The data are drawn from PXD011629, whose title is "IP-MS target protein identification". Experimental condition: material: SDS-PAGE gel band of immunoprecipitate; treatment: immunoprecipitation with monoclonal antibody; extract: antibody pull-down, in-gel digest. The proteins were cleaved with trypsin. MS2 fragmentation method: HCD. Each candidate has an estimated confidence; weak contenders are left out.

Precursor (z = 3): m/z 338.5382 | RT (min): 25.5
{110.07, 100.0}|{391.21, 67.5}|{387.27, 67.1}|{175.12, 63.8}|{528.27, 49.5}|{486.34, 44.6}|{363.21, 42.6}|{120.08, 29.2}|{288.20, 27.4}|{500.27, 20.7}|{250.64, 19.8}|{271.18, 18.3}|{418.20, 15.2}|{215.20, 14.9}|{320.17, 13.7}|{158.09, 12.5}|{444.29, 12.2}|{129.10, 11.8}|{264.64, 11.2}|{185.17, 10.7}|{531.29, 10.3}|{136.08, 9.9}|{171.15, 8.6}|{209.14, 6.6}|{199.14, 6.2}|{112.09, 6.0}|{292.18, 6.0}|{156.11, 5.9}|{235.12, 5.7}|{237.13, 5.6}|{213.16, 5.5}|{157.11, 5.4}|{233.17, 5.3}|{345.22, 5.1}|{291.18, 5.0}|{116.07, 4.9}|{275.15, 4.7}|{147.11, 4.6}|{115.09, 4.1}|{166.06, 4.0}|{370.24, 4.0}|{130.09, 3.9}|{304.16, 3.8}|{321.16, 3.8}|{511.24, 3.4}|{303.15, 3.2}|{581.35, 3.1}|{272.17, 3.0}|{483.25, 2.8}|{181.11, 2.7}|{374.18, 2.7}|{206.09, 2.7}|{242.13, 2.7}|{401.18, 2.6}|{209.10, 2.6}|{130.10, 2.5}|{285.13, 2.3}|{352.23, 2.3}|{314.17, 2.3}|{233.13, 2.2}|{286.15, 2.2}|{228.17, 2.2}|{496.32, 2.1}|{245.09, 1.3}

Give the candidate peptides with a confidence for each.
RYAHVVLR
Confidence: near certain, 99%
Competing matches: n/a

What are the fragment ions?
  110.07 immonium H
  112.09 immonium R-17
  136.08 immonium Y
  157.11 y1-18
  158.09 y1-17
  171.15 int(VV-28)
  175.12 y1
  181.11 int(AH-28)
  185.17 int(VL-28)
  199.14 int(VV)
  209.10 int(AH)
  209.14 int(HV-28)
  213.16 int(VL)
  237.13 int(HV)
  264.64 b4(2+)
  271.18 y2-17
  288.20 y2
  292.18 a2
  303.15 b2-17
  314.17 b5(2+)
  320.17 b2
  363.21 a3
  370.24 y3-17
  374.18 b3-17
  387.27 y3
  391.21 b3
  486.34 y4
  500.27 a4
  511.24 b4-17
  528.27 b4

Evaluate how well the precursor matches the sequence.
Referenced to the computed m/z of 338.5383, the error is -0.3 ppm.

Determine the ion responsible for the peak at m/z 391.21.
m/z 391.21 is assigned as b3, that is, the first 3 residues (RYA), charge 1+.

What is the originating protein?
Small ribosomal subunit protein uS13 (rps18, Q8JGS9, Danio rerio), residues 39 to 46 (other genes whose proteins hold it: 1).

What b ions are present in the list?
b2, b3, b4 and b5.